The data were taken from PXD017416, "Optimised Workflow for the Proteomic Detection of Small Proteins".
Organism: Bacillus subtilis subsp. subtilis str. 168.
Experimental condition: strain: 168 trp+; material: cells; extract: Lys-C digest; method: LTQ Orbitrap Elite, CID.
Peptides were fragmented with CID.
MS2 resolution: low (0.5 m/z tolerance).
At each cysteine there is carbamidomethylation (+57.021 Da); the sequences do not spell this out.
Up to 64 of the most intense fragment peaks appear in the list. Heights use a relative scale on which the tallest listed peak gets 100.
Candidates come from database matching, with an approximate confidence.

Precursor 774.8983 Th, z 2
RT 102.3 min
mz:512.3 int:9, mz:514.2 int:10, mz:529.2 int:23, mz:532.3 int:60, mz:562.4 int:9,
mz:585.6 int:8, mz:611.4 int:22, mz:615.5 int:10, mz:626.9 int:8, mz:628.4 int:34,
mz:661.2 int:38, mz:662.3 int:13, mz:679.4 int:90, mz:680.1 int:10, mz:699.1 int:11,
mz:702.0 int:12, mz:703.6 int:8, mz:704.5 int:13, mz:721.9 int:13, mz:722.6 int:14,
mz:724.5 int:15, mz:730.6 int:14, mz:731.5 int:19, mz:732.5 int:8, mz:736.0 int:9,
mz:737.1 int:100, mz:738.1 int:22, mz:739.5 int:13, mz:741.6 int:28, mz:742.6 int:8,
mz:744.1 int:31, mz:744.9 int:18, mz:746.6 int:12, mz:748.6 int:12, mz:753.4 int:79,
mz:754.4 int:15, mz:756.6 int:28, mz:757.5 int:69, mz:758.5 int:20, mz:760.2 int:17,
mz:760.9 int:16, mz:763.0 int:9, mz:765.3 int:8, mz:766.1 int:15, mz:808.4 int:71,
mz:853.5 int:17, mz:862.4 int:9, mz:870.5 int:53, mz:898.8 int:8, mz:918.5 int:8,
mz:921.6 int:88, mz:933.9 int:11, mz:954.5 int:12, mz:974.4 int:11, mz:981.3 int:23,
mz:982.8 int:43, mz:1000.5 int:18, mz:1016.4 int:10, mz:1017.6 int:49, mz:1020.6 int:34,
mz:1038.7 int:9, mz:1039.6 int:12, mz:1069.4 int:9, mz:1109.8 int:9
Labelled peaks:
532.3	y5
679.4	y6
808.4	y7
921.6	y8
1020.6	y9
661.2	y11^2
529.2	b4
628.4	b5
870.5	b7
1017.6	b8
512.3	b4-NH3
611.4	b5-NH3
853.5	b7-NH3
1000.5	b8-NH3
766.1	precursor-H2O^2
Peptide: DIEK(+43.01)VIEFPNSSK
Match probability: 85%
Close rivals: (+43.01)-DIEKVIEFPNSSK (confidence 5%)
Positional isomers that this scan does not fully resolve.
Calculated mass: 1547.7831 Da
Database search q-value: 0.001
From protein: Inosine-5'-monophosphate dehydrogenase (guaB, P21879)
Protein positions: 203-215
Species: Bacillus subtilis
Residues whose order the peaks leave open: D1-I2, E3-K4, P9-K13